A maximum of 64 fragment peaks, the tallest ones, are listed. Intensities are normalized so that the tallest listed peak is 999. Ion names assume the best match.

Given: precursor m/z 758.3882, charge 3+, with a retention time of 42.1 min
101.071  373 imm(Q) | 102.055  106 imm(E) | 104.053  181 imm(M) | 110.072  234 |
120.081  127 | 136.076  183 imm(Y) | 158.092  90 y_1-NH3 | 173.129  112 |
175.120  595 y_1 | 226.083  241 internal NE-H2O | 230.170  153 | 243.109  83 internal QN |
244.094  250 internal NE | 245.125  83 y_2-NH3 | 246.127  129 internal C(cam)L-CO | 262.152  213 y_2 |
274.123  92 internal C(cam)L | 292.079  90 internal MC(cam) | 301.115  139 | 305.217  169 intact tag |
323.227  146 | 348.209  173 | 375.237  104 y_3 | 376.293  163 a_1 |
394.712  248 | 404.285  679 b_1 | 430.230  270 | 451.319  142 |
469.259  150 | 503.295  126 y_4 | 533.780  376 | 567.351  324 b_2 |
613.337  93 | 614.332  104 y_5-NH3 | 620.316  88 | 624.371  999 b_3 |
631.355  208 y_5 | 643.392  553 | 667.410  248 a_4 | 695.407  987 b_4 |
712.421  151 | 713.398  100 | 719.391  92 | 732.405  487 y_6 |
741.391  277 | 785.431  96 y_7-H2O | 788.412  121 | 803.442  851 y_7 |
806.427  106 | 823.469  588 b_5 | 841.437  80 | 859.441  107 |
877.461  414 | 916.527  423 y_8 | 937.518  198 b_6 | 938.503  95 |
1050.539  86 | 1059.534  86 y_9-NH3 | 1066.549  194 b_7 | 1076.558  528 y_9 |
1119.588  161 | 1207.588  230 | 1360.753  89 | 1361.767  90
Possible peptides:
1. (tmtpro)-VYGAQNEMC(cam)LATQQLSR - 0.99
Mods: a TMTpro tag on the N-terminus and carbamidomethylation on C9; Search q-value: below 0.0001; Taxon: Mus musculus; Neutral mass: 2272.143 Da; Stretches of unproven order: none

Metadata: Sample: Mus musculus. Sample conditions: material: medial prefrontal cortex. Digestion protease: trypsin. Tandem mass spectra were obtained on Orbitrap Fusion Lumos.